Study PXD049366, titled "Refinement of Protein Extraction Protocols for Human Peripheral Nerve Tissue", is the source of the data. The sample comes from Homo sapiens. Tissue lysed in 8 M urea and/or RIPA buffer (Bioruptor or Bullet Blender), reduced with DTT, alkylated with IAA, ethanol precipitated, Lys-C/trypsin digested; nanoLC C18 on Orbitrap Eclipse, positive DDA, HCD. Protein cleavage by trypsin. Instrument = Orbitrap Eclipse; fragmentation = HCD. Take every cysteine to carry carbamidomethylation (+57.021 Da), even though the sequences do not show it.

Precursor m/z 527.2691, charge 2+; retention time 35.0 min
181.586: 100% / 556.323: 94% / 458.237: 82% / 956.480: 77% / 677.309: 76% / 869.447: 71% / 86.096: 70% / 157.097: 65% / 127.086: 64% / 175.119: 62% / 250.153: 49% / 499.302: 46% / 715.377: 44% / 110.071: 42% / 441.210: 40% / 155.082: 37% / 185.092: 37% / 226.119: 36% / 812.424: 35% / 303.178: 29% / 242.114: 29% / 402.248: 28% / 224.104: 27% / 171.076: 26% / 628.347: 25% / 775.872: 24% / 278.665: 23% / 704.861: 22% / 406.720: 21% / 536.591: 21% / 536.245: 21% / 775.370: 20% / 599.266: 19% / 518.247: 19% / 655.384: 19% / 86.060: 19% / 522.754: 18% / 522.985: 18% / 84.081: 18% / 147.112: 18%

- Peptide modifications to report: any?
  No, none.

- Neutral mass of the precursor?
  First m/z − 1.00728, then × 2: 1052.524 Da.

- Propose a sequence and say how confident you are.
  PSGPSGLPGER [99%]

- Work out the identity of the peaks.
  86.096,immonium L/I
127.086,internal-GP-CO
155.082,internal-GP
157.097,a2
175.119,y1
185.092,b2
224.104,b3-H2O
242.114,b3
406.720,y8^2
441.210,y4-NH3
458.237,y4
628.347,y6
715.377,y7
812.424,y8
869.447,y9
956.480,y10

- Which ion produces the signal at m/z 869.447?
  Peak at m/z 869.447, assigned y9: the last 9 residues (GPSGLPGER), charge 1+.

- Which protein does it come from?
  Collagen alpha-2(I) chain (COL1A2, P08123), residues 635 to 645.

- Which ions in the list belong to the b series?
  b2 and b3.